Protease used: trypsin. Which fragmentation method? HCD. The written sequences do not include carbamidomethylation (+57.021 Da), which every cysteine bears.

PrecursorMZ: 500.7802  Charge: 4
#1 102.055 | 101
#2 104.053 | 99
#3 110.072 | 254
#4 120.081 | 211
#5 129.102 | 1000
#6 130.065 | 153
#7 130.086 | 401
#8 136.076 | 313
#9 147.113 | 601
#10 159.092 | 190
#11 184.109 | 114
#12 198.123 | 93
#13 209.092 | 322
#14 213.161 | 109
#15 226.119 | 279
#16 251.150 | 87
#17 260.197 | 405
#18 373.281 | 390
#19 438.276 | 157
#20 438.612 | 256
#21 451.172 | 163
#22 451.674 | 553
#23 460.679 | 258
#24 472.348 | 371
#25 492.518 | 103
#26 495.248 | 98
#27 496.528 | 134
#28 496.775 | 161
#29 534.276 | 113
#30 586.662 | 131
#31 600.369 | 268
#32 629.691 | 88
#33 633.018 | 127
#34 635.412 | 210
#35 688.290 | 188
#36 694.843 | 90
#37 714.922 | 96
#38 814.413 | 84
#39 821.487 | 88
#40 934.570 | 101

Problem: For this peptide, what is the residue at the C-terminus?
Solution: That is lysine (K).

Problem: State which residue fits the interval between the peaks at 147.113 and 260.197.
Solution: Here the gap is 113.084, a match for leucine or isoleucine (L/I) with its residue mass of 113.084.

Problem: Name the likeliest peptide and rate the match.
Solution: NKSNEDLHKLWYVLLK (confidence 99%)

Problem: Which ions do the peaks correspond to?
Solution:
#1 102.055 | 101 Imm-E
#2 104.053 | 99 ?
#3 110.072 | 254 Imm-H
#4 120.081 | 211 ?
#5 129.102 | 1000 y1-H2O
#6 130.065 | 153 ?
#7 130.086 | 401 y1-NH3
#8 136.076 | 313 Imm-Y
#9 147.113 | 601 y1
#10 159.092 | 190 Imm-W
#11 184.109 | 114 ?
#12 198.123 | 93 ?
#13 209.092 | 322 ?
#14 213.161 | 109 int(VL)
#15 226.119 | 279 b2-NH3
#16 251.150 | 87 int(LH)
#17 260.197 | 405 y2
#18 373.281 | 390 y3
#19 438.276 | 157 y10³⁺
#20 438.612 | 256 ?
#21 451.172 | 163 ?
#22 451.674 | 553 ?
#23 460.679 | 258 ?
#24 472.348 | 371 y4
#25 492.518 | 103 ?
#26 495.248 | 98 ?
#27 496.528 | 134 precursor-NH3⁴⁺
#28 496.775 | 161 precursor-NH3⁴⁺ iso1
#29 534.276 | 113 ?
#30 586.662 | 131 y14³⁺
#31 600.369 | 268 y9²⁺
#32 629.691 | 88 ?
#33 633.018 | 127 ?
#34 635.412 | 210 y5
#35 688.290 | 188 b6
#36 694.843 | 90 ?
#37 714.922 | 96 ?
#38 814.413 | 84 b13²⁺
#39 821.487 | 88 y6
#40 934.570 | 101 y7